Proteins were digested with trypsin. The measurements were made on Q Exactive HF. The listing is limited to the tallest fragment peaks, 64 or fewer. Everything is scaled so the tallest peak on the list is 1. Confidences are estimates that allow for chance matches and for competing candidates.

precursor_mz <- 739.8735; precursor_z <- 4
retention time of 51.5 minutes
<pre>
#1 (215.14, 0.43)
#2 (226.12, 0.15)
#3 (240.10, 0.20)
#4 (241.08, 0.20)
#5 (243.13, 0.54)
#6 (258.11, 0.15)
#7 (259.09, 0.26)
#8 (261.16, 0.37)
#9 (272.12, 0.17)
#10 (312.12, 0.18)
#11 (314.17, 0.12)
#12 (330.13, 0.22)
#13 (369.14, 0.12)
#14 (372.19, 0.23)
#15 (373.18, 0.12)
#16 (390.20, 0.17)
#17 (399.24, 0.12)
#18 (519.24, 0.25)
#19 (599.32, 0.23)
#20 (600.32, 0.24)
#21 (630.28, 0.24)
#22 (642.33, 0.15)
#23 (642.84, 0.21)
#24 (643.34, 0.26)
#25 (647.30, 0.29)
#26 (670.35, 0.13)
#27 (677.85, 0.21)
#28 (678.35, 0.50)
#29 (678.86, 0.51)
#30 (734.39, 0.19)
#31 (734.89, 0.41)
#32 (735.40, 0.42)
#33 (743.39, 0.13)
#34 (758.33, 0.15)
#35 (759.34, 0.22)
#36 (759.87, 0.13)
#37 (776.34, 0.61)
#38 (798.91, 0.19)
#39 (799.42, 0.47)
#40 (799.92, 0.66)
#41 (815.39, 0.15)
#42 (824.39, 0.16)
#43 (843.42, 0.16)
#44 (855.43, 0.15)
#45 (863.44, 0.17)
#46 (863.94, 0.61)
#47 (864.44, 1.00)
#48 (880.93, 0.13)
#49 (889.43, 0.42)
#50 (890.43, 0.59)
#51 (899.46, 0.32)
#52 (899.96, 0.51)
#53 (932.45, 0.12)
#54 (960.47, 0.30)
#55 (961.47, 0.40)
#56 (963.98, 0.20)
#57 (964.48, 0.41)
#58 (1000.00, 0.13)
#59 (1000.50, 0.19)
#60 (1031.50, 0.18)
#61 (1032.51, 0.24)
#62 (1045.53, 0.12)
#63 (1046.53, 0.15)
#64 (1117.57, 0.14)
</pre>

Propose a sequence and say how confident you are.
  RLEAEKDELQAALEEAEAALEQEENK: 99%

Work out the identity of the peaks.
261.16 = y2, 272.12 = internal-AEA, 312.12 = internal-EAE-18, 314.17 = internal-LEA, 330.13 = internal-EAE, 372.19 = y3-18, 390.20 = y3, 399.24 = b3, 519.24 = y4, 599.32 = b5, 630.28 = y5-17, 642.33 = b11^2, 642.84 = b11^2 isotope, 643.34 = b11^2 2nd isotope, 647.30 = y5, 677.85 = b12^2, 734.39 = b13^2, 758.33 = y6-18, 776.34 = y6, 798.91 = b14^2, 863.44 = b15^2, 889.43 = y7, 960.47 = y8, 1031.50 = y9

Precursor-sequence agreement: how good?
m/z calculated: 739.8650. Resulting error: +11.5 ppm.

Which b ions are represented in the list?
b3, b5, b11, b12, b13, b14 and b15.